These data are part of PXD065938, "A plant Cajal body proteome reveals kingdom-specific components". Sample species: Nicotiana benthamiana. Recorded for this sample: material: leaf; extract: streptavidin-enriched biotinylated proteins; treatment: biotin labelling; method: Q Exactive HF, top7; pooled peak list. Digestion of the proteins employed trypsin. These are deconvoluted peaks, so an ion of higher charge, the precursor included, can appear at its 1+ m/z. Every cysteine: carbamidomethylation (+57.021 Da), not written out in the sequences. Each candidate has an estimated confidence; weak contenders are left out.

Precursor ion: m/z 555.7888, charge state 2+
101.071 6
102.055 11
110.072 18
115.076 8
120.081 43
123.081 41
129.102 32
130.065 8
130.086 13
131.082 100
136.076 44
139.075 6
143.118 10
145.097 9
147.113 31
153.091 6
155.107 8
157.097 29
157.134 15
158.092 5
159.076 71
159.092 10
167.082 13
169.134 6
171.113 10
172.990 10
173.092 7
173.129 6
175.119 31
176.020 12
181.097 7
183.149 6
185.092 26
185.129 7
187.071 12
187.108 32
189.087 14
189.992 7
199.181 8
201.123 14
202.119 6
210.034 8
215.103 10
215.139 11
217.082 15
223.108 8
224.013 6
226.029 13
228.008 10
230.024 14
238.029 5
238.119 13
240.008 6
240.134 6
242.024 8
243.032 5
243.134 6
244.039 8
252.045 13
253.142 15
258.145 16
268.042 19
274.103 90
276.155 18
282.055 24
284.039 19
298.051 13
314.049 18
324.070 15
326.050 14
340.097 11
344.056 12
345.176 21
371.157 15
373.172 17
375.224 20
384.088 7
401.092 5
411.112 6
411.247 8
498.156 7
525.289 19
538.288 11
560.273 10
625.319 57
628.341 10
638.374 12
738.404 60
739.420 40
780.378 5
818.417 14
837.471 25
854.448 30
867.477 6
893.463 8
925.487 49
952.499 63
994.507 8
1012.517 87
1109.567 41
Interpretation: SADVISYVEK (confidence 99%)
Mods: none
Formula: C49H79N11O18
Calculated mass: 1109.5605 Da
Precursor error: +2.3 ppm
Matched intensity: 38%
Bonds covered: 8 of 9
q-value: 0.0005
Measured neutral mass: 1109.563 Da
Peak identities:
immonium E 102.055
y1-H2O 129.102
y1-NH3 130.086
a2 131.082
immonium Y 136.076
y1 147.113
b2 159.076
y2-H2O 258.145
b3 274.103
y2 276.155
a4 345.176
b4 373.172
y3 375.224
y4 538.288
y5 625.319
y6 738.404
y7 837.471
y8 952.499